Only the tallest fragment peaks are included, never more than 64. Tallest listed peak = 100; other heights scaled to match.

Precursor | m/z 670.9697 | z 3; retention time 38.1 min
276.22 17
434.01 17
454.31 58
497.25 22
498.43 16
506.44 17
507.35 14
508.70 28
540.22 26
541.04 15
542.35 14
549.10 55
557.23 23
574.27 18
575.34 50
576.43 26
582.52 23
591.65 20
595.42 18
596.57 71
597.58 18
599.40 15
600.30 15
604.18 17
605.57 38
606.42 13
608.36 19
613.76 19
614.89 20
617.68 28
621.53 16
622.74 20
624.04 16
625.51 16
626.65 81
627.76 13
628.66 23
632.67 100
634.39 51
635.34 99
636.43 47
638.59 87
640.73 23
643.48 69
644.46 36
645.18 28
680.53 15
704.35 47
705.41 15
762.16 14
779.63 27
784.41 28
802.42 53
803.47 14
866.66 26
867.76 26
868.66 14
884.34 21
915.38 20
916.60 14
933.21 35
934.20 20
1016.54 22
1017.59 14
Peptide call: ARLLPEGEETLES[Phospho]DDEK (99%)
Modifications: phosphorylation on S13; Molecular formula: C80H132N21O37P; Mass error: +2.1 ppm; Bond coverage: 9 of 16; Species: Homo sapiens
Peaks accounted for:
276.22 17 y2
434.01 17 b8++
454.31 58 b4
497.25 22 ?
498.43 16 ?
506.44 17 y4
507.35 14 ?
508.70 28 ?
540.22 26 ?
541.04 15 ?
542.35 14 ?
549.10 55 b10++
557.23 23 ?
574.27 18 ?
575.34 50 y5-H3PO4
576.43 26 ?
582.52 23 ?
591.65 20 ?
595.42 18 ?
596.57 71 b11-H2O++
597.58 18 ?
599.40 15 ?
600.30 15 ?
604.18 17 ?
605.57 38 b11++
606.42 13 ?
608.36 19 ?
613.76 19 ?
614.89 20 ?
617.68 28 ?
621.53 16 ?
622.74 20 ?
624.04 16 ?
625.51 16 ?
626.65 81 ?
627.76 13 ?
628.66 23 ?
632.67 100 ?
634.39 51 ?
635.34 99 ?
636.43 47 ?
638.59 87 precursor-H3PO4+++
640.73 23 ?
643.48 69 ?
644.46 36 ?
645.18 28 ?
680.53 15 b6
704.35 47 y6-H3PO4 or b13-H3PO4++
705.41 15 ?
762.16 14 b14-H3PO4++
779.63 27 y13++
784.41 28 y6-H2O
802.42 53 y6
803.47 14 y6 iso1
866.66 26 b8
867.76 26 ?
868.66 14 ?
884.34 21 ?
915.38 20 y7
916.60 14 ?
933.21 35 b16++
934.20 20 ?
1016.54 22 y8
1017.59 14 y8 iso1

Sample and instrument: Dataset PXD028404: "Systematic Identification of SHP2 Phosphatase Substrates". The sample comes from Homo sapiens. Experimental condition: strain: HEK293 SHP2 knockout; material: cells; genotype: wild-type SHP2; treatment: EGF. Digest: trypsin. Instrument: LTQ Orbitrap Velos, CID. Expect fragment mass errors of up to 0.5 m/z.